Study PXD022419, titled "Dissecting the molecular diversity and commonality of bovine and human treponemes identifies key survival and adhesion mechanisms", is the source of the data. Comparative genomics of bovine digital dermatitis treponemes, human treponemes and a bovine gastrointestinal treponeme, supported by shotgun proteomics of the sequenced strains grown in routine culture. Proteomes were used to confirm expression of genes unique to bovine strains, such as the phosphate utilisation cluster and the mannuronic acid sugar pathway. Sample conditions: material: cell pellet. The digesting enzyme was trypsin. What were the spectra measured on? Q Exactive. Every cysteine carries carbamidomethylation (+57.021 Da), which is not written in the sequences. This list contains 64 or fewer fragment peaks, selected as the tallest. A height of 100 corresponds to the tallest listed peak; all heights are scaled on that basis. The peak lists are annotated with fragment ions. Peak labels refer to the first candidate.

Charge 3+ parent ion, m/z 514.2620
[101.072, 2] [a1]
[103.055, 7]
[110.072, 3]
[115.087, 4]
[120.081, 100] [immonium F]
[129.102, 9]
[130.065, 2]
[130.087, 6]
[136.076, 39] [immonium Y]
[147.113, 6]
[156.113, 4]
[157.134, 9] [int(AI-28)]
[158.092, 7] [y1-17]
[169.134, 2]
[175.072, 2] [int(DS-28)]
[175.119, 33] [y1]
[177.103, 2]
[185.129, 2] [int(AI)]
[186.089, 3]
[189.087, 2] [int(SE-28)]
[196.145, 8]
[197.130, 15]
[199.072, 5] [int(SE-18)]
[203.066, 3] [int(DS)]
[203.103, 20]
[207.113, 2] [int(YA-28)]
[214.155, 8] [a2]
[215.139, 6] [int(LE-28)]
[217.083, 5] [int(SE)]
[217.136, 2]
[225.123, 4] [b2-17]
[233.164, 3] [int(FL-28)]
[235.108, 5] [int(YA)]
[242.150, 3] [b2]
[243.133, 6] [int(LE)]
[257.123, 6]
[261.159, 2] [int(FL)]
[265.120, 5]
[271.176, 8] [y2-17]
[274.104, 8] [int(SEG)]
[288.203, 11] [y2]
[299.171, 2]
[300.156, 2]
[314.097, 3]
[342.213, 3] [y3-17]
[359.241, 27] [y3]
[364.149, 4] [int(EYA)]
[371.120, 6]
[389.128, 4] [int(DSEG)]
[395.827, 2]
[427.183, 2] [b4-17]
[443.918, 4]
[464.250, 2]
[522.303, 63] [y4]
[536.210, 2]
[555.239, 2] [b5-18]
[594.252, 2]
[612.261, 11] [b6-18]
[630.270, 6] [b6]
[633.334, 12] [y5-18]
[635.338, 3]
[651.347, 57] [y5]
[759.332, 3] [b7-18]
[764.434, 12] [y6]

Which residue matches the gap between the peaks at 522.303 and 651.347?
Difference 129.044, in line with glutamate (E) (residue mass 129.043).

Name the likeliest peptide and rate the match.
* QIDSEGFLEYAIR [secure, 99%]